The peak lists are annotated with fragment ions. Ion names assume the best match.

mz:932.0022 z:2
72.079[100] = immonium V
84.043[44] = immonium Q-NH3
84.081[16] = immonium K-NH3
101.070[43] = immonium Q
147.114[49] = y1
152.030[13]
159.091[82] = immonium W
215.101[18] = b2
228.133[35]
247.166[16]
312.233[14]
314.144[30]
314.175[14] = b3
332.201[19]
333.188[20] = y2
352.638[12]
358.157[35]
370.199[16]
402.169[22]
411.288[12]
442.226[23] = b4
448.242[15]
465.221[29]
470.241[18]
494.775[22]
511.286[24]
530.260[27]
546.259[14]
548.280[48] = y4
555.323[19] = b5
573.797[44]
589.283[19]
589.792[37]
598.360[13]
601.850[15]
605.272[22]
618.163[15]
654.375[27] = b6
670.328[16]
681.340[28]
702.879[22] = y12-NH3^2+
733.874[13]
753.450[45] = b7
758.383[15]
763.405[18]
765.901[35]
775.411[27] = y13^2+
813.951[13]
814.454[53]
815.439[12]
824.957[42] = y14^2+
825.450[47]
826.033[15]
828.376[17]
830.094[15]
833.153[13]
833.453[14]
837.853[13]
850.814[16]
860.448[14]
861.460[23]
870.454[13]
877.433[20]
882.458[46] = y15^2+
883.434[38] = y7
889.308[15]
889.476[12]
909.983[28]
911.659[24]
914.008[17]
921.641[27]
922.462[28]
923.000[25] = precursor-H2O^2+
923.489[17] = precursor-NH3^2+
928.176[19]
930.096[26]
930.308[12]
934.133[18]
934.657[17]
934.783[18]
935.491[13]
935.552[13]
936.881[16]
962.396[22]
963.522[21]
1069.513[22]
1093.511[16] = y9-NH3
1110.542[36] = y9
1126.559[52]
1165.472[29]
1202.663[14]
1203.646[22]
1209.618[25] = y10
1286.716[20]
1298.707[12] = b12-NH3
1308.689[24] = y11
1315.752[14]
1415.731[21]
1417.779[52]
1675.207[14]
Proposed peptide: VDVQLVVVQLAETNWK + a sodium ion in place of a proton (+21.982 Da) (site open)
ID confidence: 90%
Other contenders: nothing close
Measured neutral mass: 1861.990 Da

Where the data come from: The peptides come from proteins digested with trypsin. MS2 fragmentation method: CID.